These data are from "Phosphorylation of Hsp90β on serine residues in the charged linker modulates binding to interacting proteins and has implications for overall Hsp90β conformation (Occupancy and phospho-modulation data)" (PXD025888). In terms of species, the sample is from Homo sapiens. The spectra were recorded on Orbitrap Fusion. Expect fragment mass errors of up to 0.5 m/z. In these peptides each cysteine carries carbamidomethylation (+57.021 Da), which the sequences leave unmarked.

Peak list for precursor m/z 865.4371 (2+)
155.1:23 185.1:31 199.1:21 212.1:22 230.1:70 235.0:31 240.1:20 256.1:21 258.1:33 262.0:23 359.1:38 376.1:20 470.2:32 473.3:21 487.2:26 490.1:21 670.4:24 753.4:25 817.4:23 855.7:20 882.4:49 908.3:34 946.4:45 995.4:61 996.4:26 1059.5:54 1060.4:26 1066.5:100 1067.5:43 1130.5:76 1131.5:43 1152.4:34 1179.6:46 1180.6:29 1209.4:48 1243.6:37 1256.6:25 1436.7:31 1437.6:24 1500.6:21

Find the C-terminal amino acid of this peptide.
The residue is arginine (R).

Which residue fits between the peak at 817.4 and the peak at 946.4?
The gap comes to 129.0. The residue that fits is glutamate (E), residue mass 129.0.

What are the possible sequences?
TQEQLALEM(+15.99)AELTAR(+10.01)
Match confidence: very strong, 99%

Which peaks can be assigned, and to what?
1130.5 (y10), 230.1 (b2), 1059.5 (y9), 946.4 (y8), 359.1 (b3), 1243.6 (y11), 470.2 (y4), 185.1 (y1), 487.2 (b4), 670.4 (y6), 817.4 (y7), 212.1 (b2-H2O), 1500.6 (y13), 256.1 (y2)

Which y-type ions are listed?
y1, y2, y4, y6, y7, y8, y9, y10, y11 and y13.

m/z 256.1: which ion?
The peak at m/z 256.1 is assigned to y2, which represents the last 2 residues (AR), charge 1+.

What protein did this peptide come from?
Moesin (MSN, P26038), residues 413 to 427.

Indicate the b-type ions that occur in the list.
b2, b3 and b4.